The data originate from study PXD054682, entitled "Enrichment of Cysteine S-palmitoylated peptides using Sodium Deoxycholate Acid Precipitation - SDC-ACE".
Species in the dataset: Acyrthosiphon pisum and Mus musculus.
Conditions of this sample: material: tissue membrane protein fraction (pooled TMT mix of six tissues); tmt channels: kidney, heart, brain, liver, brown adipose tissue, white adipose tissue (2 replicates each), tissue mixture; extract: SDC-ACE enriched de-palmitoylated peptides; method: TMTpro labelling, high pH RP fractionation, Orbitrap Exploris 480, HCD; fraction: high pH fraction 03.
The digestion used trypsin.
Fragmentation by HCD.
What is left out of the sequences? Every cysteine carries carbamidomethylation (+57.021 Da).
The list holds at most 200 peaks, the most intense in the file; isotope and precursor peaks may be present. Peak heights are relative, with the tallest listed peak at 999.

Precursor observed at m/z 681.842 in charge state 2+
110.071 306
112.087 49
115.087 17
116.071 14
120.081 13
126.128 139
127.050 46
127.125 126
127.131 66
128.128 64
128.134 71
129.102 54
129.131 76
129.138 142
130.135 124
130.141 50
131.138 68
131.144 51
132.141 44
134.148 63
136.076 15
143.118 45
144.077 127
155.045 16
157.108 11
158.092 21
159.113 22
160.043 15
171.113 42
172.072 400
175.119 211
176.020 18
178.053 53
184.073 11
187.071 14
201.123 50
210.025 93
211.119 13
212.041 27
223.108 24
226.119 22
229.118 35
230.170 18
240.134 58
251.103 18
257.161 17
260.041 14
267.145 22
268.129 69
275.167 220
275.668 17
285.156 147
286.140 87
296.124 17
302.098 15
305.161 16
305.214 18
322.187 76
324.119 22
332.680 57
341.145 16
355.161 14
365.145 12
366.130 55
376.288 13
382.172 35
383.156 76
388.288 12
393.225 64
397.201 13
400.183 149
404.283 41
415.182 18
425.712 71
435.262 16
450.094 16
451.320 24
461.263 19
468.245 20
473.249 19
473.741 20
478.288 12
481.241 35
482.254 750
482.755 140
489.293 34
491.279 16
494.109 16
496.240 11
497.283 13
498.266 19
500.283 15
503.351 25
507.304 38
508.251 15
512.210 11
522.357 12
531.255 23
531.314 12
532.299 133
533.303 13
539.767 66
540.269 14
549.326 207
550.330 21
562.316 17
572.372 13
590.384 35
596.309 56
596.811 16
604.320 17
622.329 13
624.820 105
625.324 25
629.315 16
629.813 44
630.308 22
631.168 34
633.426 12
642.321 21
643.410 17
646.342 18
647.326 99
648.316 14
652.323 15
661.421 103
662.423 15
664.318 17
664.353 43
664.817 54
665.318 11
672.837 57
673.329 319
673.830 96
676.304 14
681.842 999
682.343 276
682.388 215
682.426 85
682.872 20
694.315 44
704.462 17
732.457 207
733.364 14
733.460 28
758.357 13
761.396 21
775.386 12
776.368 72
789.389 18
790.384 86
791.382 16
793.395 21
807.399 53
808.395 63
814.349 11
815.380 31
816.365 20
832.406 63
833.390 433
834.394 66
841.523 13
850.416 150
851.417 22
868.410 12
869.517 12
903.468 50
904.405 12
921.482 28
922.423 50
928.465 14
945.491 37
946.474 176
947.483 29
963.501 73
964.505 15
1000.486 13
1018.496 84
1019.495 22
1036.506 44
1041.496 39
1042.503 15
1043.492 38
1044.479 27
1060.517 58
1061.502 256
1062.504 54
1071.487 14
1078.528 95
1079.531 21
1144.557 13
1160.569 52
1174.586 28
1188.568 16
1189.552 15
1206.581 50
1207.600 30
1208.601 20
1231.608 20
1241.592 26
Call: NGLDLGEDARFR (confident, 99%)
Monoisotopic mass: 1361.6688 Da
Organism: Mus musculus
Fragment annotation:
175.12 → y1
322.19 → y2
478.29 → y3
549.33 → y4
664.35 → y5
793.40 → y6
397.20 → y6²⁺
850.42 → y7
425.71 → y7²⁺
963.50 → y8
482.25 → y8²⁺
1078.53 → y9
539.77 → y9²⁺
596.31 → y10²⁺
624.82 → y11²⁺
172.07 → b2
285.16 → b3
400.18 → b4
1041.50 → b10
1188.57 → b11
157.11 → y1-H2O
158.09 → y1-NH3
305.16 → y2-NH3
461.26 → y3-NH3
531.31 → y4-H2O
532.30 → y4-NH3
646.34 → y5-H2O
647.33 → y5-NH3
775.39 → y6-H2O
776.37 → y6-NH3
832.41 → y7-H2O
833.39 → y7-NH3
945.49 → y8-H2O
946.47 → y8-NH3
473.25 → y8-H2O²⁺
473.74 → y8-NH3²⁺
1060.52 → y9-H2O
1061.50 → y9-NH3
531.26 → y9-NH3²⁺
1174.59 → y10-NH3
1231.61 → y11-NH3
155.05 → b2-NH3
267.15 → b3-H2O
268.13 → b3-NH3
382.17 → b4-H2O
383.16 → b4-NH3
496.24 → b5-NH3
144.08 → a2
257.16 → a3
1160.57 → a11
672.84 → prec-H2O²⁺
673.33 → prec-NH3²⁺
681.84 → prec²⁺
143.12 → int. GL-CO
171.11 → int. GL
187.07 → int. GE
201.12 → int. LD-CO
229.12 → int. LD
286.14 → int. GLD
302.10 → int. GED
415.18 → int. DLGE
112.09 → R-NH3 immonium
120.08 → F immonium
482.76 → y8²⁺ isotope
533.30 → y4-NH3 isotope
540.27 → y9²⁺ isotope
550.33 → y4 isotope
596.81 → y10²⁺ isotope
625.32 → y11²⁺ isotope
673.83 → prec-NH3²⁺ isotope
682.34 → prec²⁺ isotope
834.39 → y7-NH3 isotope
851.42 → y7 isotope
947.48 → y8-NH3 isotope
964.51 → y8 isotope
1042.50 → b10 isotope
1062.50 → y9-NH3 isotope
1079.53 → y9 isotope